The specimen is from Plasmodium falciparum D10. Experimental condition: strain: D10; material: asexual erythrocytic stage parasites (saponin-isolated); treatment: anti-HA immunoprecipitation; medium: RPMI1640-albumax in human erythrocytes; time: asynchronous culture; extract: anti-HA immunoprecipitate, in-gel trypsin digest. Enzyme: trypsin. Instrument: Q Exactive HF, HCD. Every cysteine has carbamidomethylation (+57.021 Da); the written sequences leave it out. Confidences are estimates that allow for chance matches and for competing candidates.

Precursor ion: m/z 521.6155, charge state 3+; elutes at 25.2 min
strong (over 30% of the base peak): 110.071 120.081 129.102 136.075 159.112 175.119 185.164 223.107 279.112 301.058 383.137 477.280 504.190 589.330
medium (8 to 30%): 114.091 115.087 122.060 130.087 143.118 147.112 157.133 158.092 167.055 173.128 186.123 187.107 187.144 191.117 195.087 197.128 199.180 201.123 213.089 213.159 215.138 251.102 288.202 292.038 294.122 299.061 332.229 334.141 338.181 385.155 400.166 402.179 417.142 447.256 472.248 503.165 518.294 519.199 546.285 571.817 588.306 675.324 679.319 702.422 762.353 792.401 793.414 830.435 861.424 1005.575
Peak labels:
- Imm-H, 110.07
- Imm-F, 120.08
- y1-H2O, 129.10
- y1-NH3, 130.09
- y1, 147.11
- a2, 159.11
- b2, 187.11
- y3, 332.23
- y4, 447.26
- y5, 518.29
- y11++, 571.82
- y6, 589.33
- y7, 702.42
- b7, 762.35
- b8, 861.42
- y10, 1005.58
Sequences that fit:
1. SVFSHGFVLAADGKK (near certain)
Mods: none; Chemical formula: C72H111N19O20; Calculated monoisotopic mass: 1561.8253 Da; Precursor error: -0.4 ppm; Share of listed intensity explained: 34%; Protein: methionine--tRNA ligase (PF3D7_1034900, Q8IJ60); Residues: 501-515; Measured neutral mass: 1561.825 Da